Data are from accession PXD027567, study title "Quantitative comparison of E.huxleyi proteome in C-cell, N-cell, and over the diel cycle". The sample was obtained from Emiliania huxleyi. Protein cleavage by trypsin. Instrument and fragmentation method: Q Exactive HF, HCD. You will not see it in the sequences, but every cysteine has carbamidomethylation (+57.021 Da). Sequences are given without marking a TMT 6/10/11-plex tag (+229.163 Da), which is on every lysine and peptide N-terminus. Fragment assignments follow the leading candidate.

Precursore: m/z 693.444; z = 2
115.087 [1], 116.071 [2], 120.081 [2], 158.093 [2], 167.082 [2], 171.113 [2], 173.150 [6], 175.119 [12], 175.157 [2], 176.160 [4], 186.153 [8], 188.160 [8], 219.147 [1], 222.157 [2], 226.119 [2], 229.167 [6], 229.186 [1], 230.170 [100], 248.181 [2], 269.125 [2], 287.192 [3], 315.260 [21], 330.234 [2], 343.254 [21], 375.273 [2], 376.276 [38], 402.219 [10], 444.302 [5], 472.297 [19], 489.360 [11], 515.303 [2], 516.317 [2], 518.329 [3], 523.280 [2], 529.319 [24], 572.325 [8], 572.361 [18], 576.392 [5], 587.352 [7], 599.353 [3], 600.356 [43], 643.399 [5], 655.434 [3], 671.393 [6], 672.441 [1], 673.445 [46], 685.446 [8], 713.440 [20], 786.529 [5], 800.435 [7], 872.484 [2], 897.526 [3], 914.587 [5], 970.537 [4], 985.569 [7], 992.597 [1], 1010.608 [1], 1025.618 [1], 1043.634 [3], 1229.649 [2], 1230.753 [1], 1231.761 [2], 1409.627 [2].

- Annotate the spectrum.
  376.276,y1
489.360,y2
576.392,y3
673.445,y4
786.529,y5
914.587,y7
1043.634,y8
343.254,b1
472.297,b2
529.319,b3
600.356,b4
713.440,b5
897.526,b7
1010.608,b8
655.434,y4-H2O
1025.618,y8-H2O
992.597,b8-H2O
315.260,a1
444.302,a2
572.361,a4
685.446,a5
230.170,cleaved tag

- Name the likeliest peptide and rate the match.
  IEGALPSIK
Confidence: near certain
Lower-ranked matches: none

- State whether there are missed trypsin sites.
  No, none.